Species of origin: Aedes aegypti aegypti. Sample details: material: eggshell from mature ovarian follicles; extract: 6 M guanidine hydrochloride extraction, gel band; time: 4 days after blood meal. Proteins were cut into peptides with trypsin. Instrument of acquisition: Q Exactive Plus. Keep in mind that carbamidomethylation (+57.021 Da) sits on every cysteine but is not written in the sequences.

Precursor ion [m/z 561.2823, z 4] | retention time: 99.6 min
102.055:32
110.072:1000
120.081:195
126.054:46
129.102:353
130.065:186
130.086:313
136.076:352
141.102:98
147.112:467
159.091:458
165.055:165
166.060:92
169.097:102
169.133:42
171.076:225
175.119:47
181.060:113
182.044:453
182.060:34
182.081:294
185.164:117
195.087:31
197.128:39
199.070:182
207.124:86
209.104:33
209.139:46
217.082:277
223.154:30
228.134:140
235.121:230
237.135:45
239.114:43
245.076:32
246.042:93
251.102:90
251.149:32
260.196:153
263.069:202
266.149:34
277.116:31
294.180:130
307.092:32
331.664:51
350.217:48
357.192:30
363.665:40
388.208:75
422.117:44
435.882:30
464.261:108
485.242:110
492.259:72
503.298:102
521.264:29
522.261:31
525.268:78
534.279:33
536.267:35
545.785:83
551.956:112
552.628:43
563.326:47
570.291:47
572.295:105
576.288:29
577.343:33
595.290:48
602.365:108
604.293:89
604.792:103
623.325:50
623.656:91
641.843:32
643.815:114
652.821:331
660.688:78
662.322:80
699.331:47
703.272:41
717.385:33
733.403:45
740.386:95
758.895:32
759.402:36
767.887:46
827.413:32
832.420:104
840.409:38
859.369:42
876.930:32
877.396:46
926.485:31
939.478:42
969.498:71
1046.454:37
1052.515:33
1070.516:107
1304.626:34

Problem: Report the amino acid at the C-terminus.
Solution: Lysine, written K.

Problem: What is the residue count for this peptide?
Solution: Residues: 19.

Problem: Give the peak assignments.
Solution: 147.112 [y1 +K] | 260.196 [y2 +L] | 503.298 [y4 +GW] | 602.365 [y5 +V] | 717.385 [y6 +D] | 832.420 [y7 +D] | 485.242 [y8++ +H] | 1070.516 [y9 +T] | 604.293 [y10++ +H] | 1304.626 [y11 +P] | 652.821 [y11++] | 758.895 [y13++ +LV] | 827.413 [y14++ +H] | 551.956 [y14+++] | 660.688 [y17+++ +LNV] | 263.069 [b2 +DM(+15.99)] | 363.665 [b6++] | 699.331 [b18+++] | 129.102 [y1-H2O] | 130.086 [y1-NH3] | 1052.515 [y9-H2O] | 595.290 [y10-H2O++] | 643.815 [y11-H2O++] | 199.070 [b2-CH4SO] | 525.268 [b5-CH4SO] | 662.322 [b6-CH4SO] | 350.217 [internal VHL] | 357.192 [internal GWL] | 464.261 [internal LNVH] | 110.072 [immonium H] | 159.091 [immonium W] | 604.792 [y10++ 13C] | 759.402 [y13++ 13C]

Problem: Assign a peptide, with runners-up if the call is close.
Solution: {"DM(+15.99)LNVHLVPHTHDDVGWLK": "99%"}

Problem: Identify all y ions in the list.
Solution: y1, y2, y4, y5, y6, y7, y8, y9, y10, y11, y13, y14 and y17.

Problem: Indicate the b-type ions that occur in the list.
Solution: b2, b6 and b18.

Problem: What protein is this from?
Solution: Alpha-mannosidase (5567014, A0A6I8TBJ2), residues 73 to 91 (shared; other genes: 2).

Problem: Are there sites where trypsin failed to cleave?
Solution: None present.